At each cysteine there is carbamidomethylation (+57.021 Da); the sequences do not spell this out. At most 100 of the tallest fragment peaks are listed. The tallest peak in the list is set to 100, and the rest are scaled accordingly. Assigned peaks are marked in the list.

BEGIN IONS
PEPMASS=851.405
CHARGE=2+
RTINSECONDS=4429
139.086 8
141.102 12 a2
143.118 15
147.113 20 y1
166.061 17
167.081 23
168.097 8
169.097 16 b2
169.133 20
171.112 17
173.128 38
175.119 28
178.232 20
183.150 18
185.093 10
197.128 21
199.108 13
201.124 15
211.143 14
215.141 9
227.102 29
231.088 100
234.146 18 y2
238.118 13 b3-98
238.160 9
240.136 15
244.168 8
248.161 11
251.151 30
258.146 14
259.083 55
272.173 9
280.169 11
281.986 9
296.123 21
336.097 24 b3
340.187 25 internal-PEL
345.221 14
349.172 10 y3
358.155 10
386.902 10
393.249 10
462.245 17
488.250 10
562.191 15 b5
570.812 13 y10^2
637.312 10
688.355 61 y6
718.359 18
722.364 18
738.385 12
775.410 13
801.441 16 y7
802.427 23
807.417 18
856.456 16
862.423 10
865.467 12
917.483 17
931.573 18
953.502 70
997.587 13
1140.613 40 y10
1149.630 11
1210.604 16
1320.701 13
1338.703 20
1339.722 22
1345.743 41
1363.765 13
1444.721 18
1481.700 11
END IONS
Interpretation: PAS(+79.97)PEPELLPELDSK
Assignment confidence: 99%
Mods: phosphorylation on S3; Calculated monoisotopic mass: 1700.7910 Da; Explained intensity: 20%; Backbone bonds with an ion: 8 of 14; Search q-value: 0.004; Protein: Kinesin-like protein KIF1A (Kif1a, P33173); Location: 1535-1549; Organism: Mus musculus; Measured neutral mass: 1700.795 Da; Order not fixed by the main ion series: P1-A2, P4-E5, P6-L8, P10-L12

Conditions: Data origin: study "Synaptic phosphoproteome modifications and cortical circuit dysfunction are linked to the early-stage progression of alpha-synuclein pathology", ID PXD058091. Sample species: Mus musculus. Sample conditions: strain: C57; material: sensorimotor cortex homogenate; treatment: alpha-synuclein preformed fibrils; time: 3 months post-injection; extract: phosphopeptide enrichment (PolyMAC). Proteins were digested with trypsin. These are HCD spectra acquired on Orbitrap Fusion Lumos.